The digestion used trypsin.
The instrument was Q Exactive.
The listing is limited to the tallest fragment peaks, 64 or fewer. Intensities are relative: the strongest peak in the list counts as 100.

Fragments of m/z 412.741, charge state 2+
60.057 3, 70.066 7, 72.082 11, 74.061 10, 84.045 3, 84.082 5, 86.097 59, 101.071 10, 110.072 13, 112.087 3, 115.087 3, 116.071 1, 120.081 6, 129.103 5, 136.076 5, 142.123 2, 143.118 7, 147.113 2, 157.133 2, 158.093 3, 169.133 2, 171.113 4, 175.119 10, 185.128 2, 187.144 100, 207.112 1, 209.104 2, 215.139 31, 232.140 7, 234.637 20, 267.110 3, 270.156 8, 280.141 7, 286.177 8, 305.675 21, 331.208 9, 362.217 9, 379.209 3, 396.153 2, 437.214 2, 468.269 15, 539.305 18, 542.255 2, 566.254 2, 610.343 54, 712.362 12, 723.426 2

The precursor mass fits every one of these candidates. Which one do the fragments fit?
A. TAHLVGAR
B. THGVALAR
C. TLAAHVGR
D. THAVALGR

C fits best.

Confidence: 99%
Explained peaks: {"72.08": "imm(V)", "74.06": "a1", "86.10": "imm(L/I)", "110.07": "imm(H)", "112.09": "imm(R-NH3)", "157.13": "internal LA-CO", "158.09": "y1-NH3", "175.12": "y1", "185.13": "internal LA", "187.14": "a2", "209.10": "internal AH", "215.14": "b2", "232.14": "y2", "234.64": "y4 2+", "270.16": "y5 2+", "280.14": "internal AAH", "286.18": "b3", "305.68": "y6 2+", "331.21": "y3", "362.22": "y7 2+", "379.21": "internal AAHV", "468.27": "y4", "539.31": "y5", "610.34": "y6", "723.43": "y7"}